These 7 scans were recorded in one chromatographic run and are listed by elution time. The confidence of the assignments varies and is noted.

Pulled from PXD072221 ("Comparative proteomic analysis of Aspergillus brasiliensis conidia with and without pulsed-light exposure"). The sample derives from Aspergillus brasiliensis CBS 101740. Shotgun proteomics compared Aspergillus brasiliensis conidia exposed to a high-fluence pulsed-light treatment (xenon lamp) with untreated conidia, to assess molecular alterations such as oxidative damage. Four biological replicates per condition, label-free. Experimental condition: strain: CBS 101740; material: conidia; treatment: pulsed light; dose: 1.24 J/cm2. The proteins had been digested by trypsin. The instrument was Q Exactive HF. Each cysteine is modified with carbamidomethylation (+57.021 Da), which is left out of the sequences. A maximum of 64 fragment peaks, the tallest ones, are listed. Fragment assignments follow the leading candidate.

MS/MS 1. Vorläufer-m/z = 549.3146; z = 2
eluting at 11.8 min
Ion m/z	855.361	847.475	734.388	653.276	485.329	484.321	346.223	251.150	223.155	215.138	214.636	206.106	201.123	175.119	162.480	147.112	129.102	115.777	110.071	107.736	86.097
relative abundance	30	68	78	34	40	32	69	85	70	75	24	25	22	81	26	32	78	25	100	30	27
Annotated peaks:
86.097 immonium L/I
110.071 immonium H
175.119 y1
223.155 a2
251.150 b2
346.223 b3-H2O
734.388 y6
847.475 y7
Match: HLLPGNYKR
Match confidence: 75%
Close rivals: something unlisted 25%

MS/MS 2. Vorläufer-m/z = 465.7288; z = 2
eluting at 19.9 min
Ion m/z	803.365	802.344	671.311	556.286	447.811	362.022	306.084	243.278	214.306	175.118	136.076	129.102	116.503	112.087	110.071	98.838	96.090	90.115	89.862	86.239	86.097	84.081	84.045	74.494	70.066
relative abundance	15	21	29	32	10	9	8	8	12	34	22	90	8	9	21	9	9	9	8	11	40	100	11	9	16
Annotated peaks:
84.081 immonium K-NH3
112.087 immonium R-NH3
136.076 immonium Y
175.118 y1
556.286 y4
671.311 y5
802.344 y6
Match: KMDAYFR
Match confidence: 90%
Close rivals: none
Stretches of unproven order: A4-F6

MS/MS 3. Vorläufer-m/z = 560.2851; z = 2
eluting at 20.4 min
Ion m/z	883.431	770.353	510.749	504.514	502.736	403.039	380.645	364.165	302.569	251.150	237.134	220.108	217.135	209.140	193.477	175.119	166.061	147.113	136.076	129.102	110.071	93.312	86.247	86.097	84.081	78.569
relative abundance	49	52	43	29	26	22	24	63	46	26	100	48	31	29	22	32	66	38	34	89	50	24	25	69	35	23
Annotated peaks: no ion series assigned
Match: none found

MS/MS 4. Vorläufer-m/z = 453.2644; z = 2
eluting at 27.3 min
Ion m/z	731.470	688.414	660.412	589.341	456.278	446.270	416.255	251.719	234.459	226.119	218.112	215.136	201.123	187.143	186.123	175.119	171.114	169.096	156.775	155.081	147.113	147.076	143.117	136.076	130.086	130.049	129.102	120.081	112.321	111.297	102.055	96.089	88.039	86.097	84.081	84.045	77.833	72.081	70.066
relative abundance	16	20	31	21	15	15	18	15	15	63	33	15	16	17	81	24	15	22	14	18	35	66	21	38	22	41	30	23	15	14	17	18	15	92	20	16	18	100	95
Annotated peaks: no ion series assigned
Match: no confident match

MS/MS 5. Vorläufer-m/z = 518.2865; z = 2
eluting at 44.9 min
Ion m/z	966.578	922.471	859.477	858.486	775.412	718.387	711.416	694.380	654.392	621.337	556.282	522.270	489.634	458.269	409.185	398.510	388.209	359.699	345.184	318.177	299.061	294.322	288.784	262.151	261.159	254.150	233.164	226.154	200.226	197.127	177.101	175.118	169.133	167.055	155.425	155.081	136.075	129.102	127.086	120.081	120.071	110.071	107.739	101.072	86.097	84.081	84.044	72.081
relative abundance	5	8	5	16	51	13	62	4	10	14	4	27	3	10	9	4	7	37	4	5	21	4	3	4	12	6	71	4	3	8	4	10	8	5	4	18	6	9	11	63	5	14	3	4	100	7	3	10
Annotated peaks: no ion series assigned
Match: no confident match

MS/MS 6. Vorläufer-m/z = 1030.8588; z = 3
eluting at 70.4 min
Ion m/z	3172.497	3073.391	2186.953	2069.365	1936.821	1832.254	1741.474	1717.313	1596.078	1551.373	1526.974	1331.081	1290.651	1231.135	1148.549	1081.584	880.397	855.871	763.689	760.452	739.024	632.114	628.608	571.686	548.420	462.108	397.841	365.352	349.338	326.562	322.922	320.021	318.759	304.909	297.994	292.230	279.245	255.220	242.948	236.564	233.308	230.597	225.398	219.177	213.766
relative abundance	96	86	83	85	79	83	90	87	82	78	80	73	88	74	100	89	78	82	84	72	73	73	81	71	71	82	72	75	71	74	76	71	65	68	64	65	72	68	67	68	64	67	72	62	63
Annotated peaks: no ion series assigned
Match: no reliable match

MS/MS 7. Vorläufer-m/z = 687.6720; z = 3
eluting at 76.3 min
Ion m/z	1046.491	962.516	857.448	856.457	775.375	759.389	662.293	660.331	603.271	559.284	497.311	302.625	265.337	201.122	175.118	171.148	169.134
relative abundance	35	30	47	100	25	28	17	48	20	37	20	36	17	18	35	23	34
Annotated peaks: no ion series assigned
Match: unknown